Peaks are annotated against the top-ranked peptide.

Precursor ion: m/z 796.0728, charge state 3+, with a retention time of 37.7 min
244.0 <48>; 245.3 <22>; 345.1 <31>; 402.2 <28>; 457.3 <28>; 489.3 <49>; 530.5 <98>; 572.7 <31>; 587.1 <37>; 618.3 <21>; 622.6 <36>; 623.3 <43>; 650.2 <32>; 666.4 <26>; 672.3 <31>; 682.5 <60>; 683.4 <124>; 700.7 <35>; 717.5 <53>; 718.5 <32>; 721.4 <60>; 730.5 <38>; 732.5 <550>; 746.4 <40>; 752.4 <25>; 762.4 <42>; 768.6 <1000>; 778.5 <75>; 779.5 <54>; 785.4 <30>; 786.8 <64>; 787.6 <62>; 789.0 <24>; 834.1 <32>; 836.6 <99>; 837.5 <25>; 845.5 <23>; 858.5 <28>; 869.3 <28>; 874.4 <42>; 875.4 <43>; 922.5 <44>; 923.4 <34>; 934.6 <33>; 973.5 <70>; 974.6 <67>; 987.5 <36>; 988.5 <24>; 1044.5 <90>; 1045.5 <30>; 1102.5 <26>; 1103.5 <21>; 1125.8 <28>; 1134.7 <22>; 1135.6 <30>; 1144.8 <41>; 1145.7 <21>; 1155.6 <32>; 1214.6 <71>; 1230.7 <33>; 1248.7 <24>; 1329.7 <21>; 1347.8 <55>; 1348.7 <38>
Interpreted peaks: 721.4 y6, 836.6 y7 +D, 973.5 y8 +H, 1044.5 y9 +A, 1214.6 y11 +AV, 922.5 b9, 530.5 b10++ +H, 1155.6 b11-NH3, 837.5 y7 M+1, 1045.5 y9 M+1
Putative peptide: [Gln->pyro-Glu]-QDGQRPGTVHIAVAHDAQVFTR
Confidence in the match: 0.90
Mods: cyclisation to pyroglutamate on the N-terminus | Calculated monoisotopic mass: 2385.1938 Da | Mass error: +1.2 ppm | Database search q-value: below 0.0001 | Neutral mass: 2385.197 Da | Residues whose order the peaks leave open: Q1-V9, A12-V13, A17-R22

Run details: The sample was taken from Cutibacterium granulosum DSM 20700. Digestion protease: trypsin. Run on Orbitrap Fusion Lumos, fragmented with CID. Expect fragment mass errors of up to 0.5 m/z.